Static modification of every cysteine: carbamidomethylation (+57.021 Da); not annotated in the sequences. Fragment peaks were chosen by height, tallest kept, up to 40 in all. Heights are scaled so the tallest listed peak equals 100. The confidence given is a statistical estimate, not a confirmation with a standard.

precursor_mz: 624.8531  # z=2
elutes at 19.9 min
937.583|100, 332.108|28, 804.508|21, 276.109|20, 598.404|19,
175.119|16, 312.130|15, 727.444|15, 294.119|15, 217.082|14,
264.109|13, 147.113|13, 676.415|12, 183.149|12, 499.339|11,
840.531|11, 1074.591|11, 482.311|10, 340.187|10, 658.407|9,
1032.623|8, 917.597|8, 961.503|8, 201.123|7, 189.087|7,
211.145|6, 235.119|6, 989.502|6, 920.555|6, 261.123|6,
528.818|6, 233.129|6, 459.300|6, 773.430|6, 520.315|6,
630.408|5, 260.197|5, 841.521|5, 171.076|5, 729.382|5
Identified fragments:
147.113	y1 +K
260.197	y2 +I
520.315	y4 +PY
676.415	y5 +R
804.508	y6 +K
917.597	y7 +I
459.300	y7++
1032.623	y8 +D
217.082	b2 +TD
332.108	b3 +D
729.382	b6 +IKR
989.502	b8 +PY
189.087	a2
Putative IDs: {"TDDIKRPYIK": 0.99}
Modifications: none; Formula: C56H93N15O17; Theoretical neutral mass: 1247.6874 Da; Share of listed intensity explained: 28%; Backbone bonds with an ion: 7 of 9; Protein: 60S ribosomal protein L20 (MMYC01_200663, A0A175WJ80); Location: 133-142; Organism: Madurella mycetomatis; Precursor neutral mass: 1247.692 Da

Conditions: Sample source (organism): Madurella mycetomatis. Recorded for this sample: strain: MM55; material: mycelia; treatment: iron limitation; time: 7 days; medium: iron-deplete yeast nitrogen base with glucose and glutamine, pH 6.5; extract: SDS lysate, FASP tryptic digest. Digestion enzyme: trypsin. MS2 spectra: HCD, acquired on Q Exactive.